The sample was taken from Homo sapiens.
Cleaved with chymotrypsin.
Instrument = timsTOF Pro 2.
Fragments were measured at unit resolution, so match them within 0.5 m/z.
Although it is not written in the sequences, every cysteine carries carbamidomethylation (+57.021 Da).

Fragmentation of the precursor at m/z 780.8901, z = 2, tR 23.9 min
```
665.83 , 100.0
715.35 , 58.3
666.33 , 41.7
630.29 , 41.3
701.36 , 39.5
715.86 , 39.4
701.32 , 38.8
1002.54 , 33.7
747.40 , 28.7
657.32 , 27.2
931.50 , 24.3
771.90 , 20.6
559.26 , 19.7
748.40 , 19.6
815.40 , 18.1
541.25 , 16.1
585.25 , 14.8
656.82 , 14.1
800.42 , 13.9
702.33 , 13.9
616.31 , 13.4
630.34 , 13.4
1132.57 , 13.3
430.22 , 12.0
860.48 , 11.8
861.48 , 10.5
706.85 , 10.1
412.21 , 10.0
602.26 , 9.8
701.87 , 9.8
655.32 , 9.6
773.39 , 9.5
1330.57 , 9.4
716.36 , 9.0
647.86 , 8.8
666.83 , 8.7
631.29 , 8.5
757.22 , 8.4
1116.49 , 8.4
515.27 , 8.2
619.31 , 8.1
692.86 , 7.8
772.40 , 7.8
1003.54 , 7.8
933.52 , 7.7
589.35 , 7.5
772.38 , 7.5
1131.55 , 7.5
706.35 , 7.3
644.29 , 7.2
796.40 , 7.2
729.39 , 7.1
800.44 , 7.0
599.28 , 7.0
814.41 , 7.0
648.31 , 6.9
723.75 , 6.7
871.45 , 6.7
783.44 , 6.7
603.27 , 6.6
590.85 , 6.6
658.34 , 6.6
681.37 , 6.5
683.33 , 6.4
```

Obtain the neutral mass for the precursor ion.
Computed: 1559.766 Da. Method: (m/z − 1.00728) × 2.

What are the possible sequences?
{"VDSQEAALKESGDVL": "secure, 99%"}

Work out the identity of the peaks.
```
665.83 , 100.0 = b13²⁺
715.35 , 58.3 = b14²⁺
666.33 , 41.7 = unknown
630.29 , 41.3 = b6
701.36 , 39.5 = b7
715.86 , 39.4 = unknown
701.32 , 38.8 = unknown
1002.54 , 33.7 = y10
747.40 , 28.7 = y7
657.32 , 27.2 = unknown
931.50 , 24.3 = y9
771.90 , 20.6 = p-H2O²⁺
559.26 , 19.7 = b5
748.40 , 19.6 = unknown
815.40 , 18.1 = unknown
541.25 , 16.1 = b5-H2O
585.25 , 14.8 = unknown
656.82 , 14.1 = unknown
800.42 , 13.9 = unknown
702.33 , 13.9 = unknown
616.31 , 13.4 = unknown
630.34 , 13.4 = unknown
1132.57 , 13.3 = unknown
430.22 , 12.0 = b4
860.48 , 11.8 = y8
861.48 , 10.5 = unknown
706.85 , 10.1 = unknown
412.21 , 10.0 = b4-H2O
602.26 , 9.8 = a6
701.87 , 9.8 = unknown
655.32 , 9.6 = unknown
773.39 , 9.5 = unknown
1330.57 , 9.4 = b13
716.36 , 9.0 = unknown
647.86 , 8.8 = unknown
666.83 , 8.7 = unknown
631.29 , 8.5 = unknown
757.22 , 8.4 = unknown
1116.49 , 8.4 = unknown
515.27 , 8.2 = unknown
619.31 , 8.1 = y6
692.86 , 7.8 = unknown
772.40 , 7.8 = unknown
1003.54 , 7.8 = y10 13C
933.52 , 7.7 = unknown
589.35 , 7.5 = unknown
772.38 , 7.5 = unknown
1131.55 , 7.5 = y11
706.35 , 7.3 = unknown
644.29 , 7.2 = unknown
796.40 , 7.2 = b8-H2O
729.39 , 7.1 = y7-H2O
800.44 , 7.0 = unknown
599.28 , 7.0 = unknown
814.41 , 7.0 = b8
648.31 , 6.9 = unknown
723.75 , 6.7 = unknown
871.45 , 6.7 = unknown
783.44 , 6.7 = unknown
603.27 , 6.6 = unknown
590.85 , 6.6 = unknown
658.34 , 6.6 = unknown
681.37 , 6.5 = unknown
683.33 , 6.4 = b7-H2O
```

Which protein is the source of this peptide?
Ketimine reductase mu-crystallin (CRYM, Q14894), residues 248 to 262.

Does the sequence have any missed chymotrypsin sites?
Count: 1. Location: after L8.

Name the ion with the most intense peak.
The peak at m/z 665.83 is the ion b13²⁺, which here means the first 13 residues (VDSQEAALKESGD), charge 2+.

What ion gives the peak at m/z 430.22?
That's b4 at m/z 430.22, in other words the first 4 residues (VDSQ), charge 1+.